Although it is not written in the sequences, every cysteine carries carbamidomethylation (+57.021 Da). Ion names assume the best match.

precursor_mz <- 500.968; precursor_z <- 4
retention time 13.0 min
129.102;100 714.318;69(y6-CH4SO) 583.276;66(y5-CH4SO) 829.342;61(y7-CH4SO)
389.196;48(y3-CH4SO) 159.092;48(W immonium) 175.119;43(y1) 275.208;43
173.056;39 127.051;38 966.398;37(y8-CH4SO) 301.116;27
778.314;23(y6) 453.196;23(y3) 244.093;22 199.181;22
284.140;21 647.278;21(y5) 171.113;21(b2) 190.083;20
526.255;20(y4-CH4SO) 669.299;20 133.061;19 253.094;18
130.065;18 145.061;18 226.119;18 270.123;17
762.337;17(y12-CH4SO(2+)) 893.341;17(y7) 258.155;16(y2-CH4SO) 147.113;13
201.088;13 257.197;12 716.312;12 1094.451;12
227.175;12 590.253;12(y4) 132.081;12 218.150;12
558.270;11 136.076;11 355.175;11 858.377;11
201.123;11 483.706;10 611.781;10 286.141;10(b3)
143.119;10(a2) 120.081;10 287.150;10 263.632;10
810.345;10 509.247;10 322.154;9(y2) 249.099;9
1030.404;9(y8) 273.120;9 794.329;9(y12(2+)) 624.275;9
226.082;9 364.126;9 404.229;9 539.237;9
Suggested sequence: IGDQWDKQHDMGHMM(+15.99)R
Probability: 85%
Could also be: IGDQWDKQHDMGHM(+15.99)MR (15%)
The fragments leave the site open.
Calculated monoisotopic mass: 1999.8451 Da | Cleavages seen: 11 of 15 | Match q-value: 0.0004 | Source protein: Fibronectin (FN1, P02751) | Protein positions: 480-495 | Residues whose order the peaks leave open: I1-G2, W5-Q8

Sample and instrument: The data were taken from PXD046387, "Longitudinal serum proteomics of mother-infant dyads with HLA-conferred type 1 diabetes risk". The biological source of the sample is Homo sapiens. Sample conditions: material: serum; clinical group: HLA-conferred type 1 diabetes risk; time: time of delivery. Proteolysis: trypsin. How were the spectra acquired? On Q Exactive HF, using HCD.